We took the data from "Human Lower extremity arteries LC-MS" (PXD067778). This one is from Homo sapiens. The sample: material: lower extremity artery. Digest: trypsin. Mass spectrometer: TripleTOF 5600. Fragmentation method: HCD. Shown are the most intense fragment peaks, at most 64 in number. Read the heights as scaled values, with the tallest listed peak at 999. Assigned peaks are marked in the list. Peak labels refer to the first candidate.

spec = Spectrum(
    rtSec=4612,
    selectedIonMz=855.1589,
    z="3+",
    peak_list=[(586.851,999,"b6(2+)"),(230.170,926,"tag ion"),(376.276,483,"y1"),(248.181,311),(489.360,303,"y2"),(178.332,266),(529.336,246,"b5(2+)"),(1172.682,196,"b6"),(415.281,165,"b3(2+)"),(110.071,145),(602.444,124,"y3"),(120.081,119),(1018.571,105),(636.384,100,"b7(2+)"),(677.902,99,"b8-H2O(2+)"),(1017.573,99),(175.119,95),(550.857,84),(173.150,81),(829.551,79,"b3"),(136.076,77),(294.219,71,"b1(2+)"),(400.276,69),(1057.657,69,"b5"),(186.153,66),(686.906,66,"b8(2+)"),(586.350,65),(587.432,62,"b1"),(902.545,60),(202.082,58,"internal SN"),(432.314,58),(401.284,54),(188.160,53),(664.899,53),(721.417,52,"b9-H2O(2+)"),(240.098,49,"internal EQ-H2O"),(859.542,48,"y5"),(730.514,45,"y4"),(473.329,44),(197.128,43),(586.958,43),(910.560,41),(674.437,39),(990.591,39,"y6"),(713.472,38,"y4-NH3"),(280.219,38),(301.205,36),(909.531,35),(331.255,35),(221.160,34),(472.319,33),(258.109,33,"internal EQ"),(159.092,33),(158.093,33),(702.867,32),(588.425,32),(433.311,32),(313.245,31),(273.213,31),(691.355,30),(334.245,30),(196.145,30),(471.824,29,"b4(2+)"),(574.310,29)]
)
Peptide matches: {"(tmt)-K(tmt)LELDDVTSNMEQIIK(tmt)": "99%"}
Chemical formula: C104[13C]12H198N23[15N]3O35S
Calculated mass: 2562.4547 Da
Error: +0.1 ppm
Backbone bonds with an ion: 13 of 15
Neutral mass: 2562.455 Da
Residues the ladder does not order: L2-E3, S9-N10